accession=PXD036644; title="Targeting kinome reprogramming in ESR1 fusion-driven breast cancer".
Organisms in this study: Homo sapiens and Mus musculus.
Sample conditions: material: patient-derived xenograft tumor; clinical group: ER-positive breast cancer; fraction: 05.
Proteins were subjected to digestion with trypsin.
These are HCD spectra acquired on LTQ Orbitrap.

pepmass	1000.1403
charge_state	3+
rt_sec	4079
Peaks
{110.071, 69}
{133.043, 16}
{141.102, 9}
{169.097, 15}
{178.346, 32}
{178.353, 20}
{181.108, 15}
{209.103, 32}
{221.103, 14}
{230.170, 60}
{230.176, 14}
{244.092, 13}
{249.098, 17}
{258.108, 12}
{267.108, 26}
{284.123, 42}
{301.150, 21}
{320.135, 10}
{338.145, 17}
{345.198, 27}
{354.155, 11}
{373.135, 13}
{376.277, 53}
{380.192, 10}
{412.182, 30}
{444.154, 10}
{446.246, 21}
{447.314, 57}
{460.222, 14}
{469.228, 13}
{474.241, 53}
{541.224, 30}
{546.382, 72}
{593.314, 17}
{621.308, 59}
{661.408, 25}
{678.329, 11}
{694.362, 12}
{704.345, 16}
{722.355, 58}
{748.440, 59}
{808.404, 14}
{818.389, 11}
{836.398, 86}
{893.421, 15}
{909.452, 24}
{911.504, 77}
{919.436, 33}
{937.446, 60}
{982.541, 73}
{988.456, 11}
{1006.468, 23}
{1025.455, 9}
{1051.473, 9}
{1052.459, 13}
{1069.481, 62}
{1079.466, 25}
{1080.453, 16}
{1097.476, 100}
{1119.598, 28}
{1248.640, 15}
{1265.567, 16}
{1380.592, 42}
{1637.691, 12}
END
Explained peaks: 376.28 is y1 +K[+229.1629]; 447.31 is y2 +A; 546.38 is y3 +V; 661.41 is y4 +D; 748.44 is y5 +S; 911.50 is y6 +Y; 982.54 is y7 +A; 1119.60 is y8 +H; 1248.64 is y9 +E; 345.20 is b1 +[+229.1629]-D; 474.24 is b2 +E; 621.31 is b3 +F; 722.36 is b4 +T; 836.40 is b5 +N; 937.45 is b6 +T; 1097.48 is b7 +C[+57.0215]; 1265.57 is b9 +PA; 1380.59 is b10 +D; 1637.69 is b12 +QE; 704.35 is b4-H2O; 818.39 is b5-H2O; 919.44 is b6-H2O; 1079.47 is b7-H2O; 1080.45 is b7-NH3; 446.25 is a2; 593.31 is a3; 694.36 is a4; 808.40 is a5; 909.45 is a6; 1069.48 is a7; 141.10 is internal PA-CO; 169.10 is internal PA; 181.11 is internal HA-CO; 209.10 is internal HA; 244.09 is internal DQ; 249.10 is internal EH-H2O; 258.11 is internal QE; 267.11 is internal EH; 284.12 is internal PAD; 320.14 is internal EHA-H2O; 338.15 is internal EHA; 373.14 is internal DQE; 380.19 is internal IEH; 412.18 is internal PADQ; 444.15 is internal C[+57.0215]PAD; 541.22 is internal PADQE; 110.07 is immonium H; 133.04 is immonium C(cam); 230.17 is intact tag
Rank 1: [+229.1629]-DEFTNTC[+57.0215]PADQEIEHAYSDVAK[+229.1629] (almost certain, 99%)
Modified residues: a TMT 6/10/11-plex tag on the N-terminus, carbamidomethylation on C7 and a TMT 6/10/11-plex tag on K22
Molecular formula: C123[13C]8H198N30[15N]2O46S
Mass error: -2.6 ppm
Share of listed intensity explained: 88%
Protein: Chloride intracellular channel protein 6 (CLIC6, Q96NY7)
Location: 680-701
Measured neutral mass: 2997.399 Da